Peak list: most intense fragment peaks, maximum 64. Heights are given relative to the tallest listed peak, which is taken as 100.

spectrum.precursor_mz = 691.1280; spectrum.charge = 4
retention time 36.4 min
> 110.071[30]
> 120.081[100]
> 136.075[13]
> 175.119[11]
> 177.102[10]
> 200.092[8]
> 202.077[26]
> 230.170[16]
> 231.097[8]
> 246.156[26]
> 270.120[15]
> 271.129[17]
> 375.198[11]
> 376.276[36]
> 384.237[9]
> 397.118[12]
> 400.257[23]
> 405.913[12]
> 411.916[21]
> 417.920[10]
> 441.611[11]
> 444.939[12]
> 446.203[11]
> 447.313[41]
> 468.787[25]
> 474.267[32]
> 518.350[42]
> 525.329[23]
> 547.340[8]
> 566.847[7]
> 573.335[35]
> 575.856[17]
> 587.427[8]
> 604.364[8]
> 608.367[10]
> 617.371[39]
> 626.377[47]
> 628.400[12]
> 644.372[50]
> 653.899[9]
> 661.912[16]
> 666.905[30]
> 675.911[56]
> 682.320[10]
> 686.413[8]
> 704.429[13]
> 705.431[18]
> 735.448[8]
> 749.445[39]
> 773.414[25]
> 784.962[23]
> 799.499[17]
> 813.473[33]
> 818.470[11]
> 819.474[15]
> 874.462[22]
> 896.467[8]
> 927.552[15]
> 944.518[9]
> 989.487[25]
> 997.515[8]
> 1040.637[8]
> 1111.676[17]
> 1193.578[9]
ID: [+229.1629]-K[+229.1629]PDHLTTVFAGFDTEAVVEAR (0.99)
Modifications: a TMT 6/10/11-plex tag on the N-terminus and a TMT 6/10/11-plex tag on K1
Monoisotopic mass: 2760.4852 Da
Backbone bonds with an ion: 19 of 20
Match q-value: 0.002
Observed mass: 2760.483 Da
Peak identities: 110.071: immonium H | 120.081: immonium F | 175.119: y1 | 230.170: intact tag | 231.097: internal-TE | 246.156: y2 | 375.198: y3 | 384.237: b6+++ | 400.257: b3++ | 417.920: b7+++ | 468.787: b4++ | 474.267: y4 | 525.329: b5++ | 566.847: b6-H2O++ | 573.335: y5 | 575.856: b6++ | 587.427: b1 | 617.371: b7-H2O++ | 626.377: b7++ | 644.372: y6 | 666.905: b8-H2O++ | 675.911: b8++ | 749.445: b9++ | 773.414: y7 | 784.962: b10++ | 813.473: b11++ | 874.462: y8 | 944.518: b13++ | 989.487: y9 | 1193.578: y11

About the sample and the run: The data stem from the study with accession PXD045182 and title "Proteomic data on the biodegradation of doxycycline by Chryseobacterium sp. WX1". Sample from Chryseobacterium sp. P567. Sample conditions: strain: WX1; material: cells; time: 24 h; medium: doxycycline degradation medium. Enzyme: trypsin. Fragmentation was carried out by HCD, with Orbitrap Exploris 480 as the instrument.